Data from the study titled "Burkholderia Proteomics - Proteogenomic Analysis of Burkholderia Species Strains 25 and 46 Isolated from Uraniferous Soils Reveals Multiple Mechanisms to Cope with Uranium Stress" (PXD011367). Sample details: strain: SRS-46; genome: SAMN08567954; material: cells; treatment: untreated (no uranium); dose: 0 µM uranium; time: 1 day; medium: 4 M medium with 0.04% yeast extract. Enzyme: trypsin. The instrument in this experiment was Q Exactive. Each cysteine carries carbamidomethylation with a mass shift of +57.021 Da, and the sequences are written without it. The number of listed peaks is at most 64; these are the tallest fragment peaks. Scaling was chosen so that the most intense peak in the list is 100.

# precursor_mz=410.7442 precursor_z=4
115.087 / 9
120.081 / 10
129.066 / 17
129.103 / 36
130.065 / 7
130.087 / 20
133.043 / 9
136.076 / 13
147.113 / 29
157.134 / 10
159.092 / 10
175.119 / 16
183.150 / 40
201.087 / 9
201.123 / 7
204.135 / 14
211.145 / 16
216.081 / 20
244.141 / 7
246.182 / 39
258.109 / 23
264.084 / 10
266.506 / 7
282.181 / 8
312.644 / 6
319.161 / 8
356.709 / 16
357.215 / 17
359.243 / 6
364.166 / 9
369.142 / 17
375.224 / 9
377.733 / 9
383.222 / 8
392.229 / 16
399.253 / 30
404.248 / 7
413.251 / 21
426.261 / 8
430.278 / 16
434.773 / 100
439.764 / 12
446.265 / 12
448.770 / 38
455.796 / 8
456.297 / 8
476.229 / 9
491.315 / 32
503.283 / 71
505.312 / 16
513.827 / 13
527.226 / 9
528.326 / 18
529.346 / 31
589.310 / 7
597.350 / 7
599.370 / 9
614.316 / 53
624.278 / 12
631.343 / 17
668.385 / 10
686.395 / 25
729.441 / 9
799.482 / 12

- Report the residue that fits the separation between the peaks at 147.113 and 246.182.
  The match is valine (V): gap 99.069, residue mass 99.068.

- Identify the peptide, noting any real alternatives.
  * SRVGKSPIALQGAEVK (0.99)

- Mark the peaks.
  147.11 y1 | 246.18 y2 | 375.22 y3 | 446.27 y4 | 503.28 y5 | 631.34 y6 | 244.14 b2 | 528.33 b5 | 356.71 b7++ | 413.25 b8++ | 448.77 b9++ | 505.31 b10++ | 129.10 y1-H2O | 130.09 y1-NH3 | 357.22 y3-H2O | 614.32 y6-NH3 | 597.35 b6-H2O | 404.25 b8-H2O++ | 439.76 b9-H2O++ | 258.11 int. GAE | 282.18 int. PIA

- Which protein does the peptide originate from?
  Large ribosomal subunit protein uL6 (rplF, A0AA88Z7M0, Burkholderia cepacia), residues 2 to 17; number of other genes with the same peptide: 1.

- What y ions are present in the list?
  y1, y2, y3, y4, y5 and y6.